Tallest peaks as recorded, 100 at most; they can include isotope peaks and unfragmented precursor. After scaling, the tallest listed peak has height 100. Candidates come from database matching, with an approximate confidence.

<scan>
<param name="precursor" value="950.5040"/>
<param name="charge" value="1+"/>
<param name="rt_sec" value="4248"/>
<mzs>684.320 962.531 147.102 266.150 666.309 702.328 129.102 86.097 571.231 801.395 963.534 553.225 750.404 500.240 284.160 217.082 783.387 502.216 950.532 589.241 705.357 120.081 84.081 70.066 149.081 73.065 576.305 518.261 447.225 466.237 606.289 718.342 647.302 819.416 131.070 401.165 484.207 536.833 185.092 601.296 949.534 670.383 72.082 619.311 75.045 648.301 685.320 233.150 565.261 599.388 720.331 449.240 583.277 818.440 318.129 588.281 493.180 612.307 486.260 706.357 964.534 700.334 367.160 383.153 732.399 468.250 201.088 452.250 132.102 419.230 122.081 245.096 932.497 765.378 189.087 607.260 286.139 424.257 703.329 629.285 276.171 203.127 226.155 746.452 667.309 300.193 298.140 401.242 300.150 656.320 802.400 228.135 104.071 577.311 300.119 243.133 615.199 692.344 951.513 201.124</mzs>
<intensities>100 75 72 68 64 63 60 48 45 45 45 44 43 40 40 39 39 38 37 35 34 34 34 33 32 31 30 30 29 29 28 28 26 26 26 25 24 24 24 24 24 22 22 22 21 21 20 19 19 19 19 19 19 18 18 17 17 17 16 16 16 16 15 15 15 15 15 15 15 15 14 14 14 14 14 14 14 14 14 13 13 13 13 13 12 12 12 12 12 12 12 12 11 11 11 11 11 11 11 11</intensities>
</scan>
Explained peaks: imm V = 72.08, imm L/I = 86.10, y1 = 132.10, a2 = 189.09, b2 = 217.08, b3 = 318.13, b4-H2O = 401.17, b5-H2O = 502.22, b6-H2O = 589.24, b6 = 607.26, a7 = 692.34, b7-H2O = 702.33, b7-H2O 13C = 703.33, b7 = 720.33, b8-H2O = 801.40, b8-H2O 13C = 802.40, b8 = 819.42, precursor-H2O = 932.50
Candidate sequences:
1) SETTTSLVL (confident, 99%)
Modifications: none; Calculated mass: 949.4968 Da; Intensity explained: 19%; Bonds covered: 5 of 8; Protein match: Single-stranded DNA-binding protein, mitochondrial (SSBP1, Q04837); Residues: 18-26; Order not shown by the fragments: S1-E2, T4-S6

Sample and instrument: Biological source: Homo sapiens. Sample conditions: strain: HMy2.C1R transfected with HLA-B*40:02; material: B lymphoblastoid cells; extract: HLA class I-bound peptides (W6/32 immunoaffinity, acid elution). The peptides were measured without protease digestion. Mass spectrometer Q Exactive, fragmentation HCD.